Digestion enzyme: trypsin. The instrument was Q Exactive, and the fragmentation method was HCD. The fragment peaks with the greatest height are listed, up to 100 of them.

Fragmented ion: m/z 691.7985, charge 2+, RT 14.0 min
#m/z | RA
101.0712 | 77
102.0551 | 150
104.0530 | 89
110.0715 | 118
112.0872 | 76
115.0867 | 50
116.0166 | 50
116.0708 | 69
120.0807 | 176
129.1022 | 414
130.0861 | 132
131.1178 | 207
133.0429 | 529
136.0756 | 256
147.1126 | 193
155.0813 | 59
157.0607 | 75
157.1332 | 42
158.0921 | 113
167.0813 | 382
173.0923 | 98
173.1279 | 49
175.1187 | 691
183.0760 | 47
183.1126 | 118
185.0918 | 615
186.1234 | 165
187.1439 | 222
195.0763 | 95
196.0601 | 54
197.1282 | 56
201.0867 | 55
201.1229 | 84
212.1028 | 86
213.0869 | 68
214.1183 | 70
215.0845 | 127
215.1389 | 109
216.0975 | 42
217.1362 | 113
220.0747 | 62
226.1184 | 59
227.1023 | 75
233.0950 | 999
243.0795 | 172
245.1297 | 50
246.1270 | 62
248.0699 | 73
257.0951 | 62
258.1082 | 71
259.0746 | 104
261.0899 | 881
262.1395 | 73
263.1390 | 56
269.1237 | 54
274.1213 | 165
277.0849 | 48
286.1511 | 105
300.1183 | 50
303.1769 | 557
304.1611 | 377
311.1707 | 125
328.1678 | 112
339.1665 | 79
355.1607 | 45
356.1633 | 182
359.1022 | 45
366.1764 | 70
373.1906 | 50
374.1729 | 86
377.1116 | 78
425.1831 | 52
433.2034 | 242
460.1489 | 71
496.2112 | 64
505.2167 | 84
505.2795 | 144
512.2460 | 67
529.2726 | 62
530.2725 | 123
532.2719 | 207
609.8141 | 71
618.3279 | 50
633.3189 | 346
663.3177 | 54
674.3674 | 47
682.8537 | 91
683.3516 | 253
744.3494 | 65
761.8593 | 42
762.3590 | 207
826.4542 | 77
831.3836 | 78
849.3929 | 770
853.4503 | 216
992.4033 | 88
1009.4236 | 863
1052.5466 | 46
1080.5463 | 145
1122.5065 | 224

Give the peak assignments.
102.0551 a1; 104.0530 imm M; 112.0872 imm R-NH3; 133.0429 imm C(cam); 158.0921 y1-NH3; 173.1279 internal-TV-CO; 175.1187 y1; 183.1126 internal-TV-H2O; 201.1229 internal-TV; 217.1362 internal-MI-CO; 220.0747 internal-C[Carbamidomethyl]S-CO; 233.0950 a2; 243.0795 b2-H2O; 245.1297 internal-MI; 246.1270 internal-IC[Carbamidomethyl]-CO; 248.0699 internal-C[Carbamidomethyl]S; 261.0899 b2; 274.1213 internal-IC[Carbamidomethyl]; 286.1511 y2-H2O; 304.1611 y2; 356.1633 b3-H2O; 359.1022 internal-C[Carbamidomethyl]SE-H2O; 374.1729 b3; 377.1116 internal-C[Carbamidomethyl]SE; 433.2034 y3; 496.2112 y8-H2O^2+; 505.2167 y8^2+; 532.2719 y4; 633.3189 y5; 744.3494 y6-H2O; 762.3590 y6; 831.3836 y7-H2O; 849.3929 y7; 992.4033 y8-NH3; 1009.4236 y8; 1122.5065 y9

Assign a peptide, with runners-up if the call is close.
1) EMIC[Carbamidomethyl]SETVEER [99%]

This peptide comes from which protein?
Pyruvate, phosphate dikinase (CDL26_07225, A0A2N5PDC8, Mediterraneibacter gnavus), residues 577 to 587 (other genes whose proteins hold it: 2).

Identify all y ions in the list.
y1, y2, y3, y4, y5, y6, y7, y8 and y9.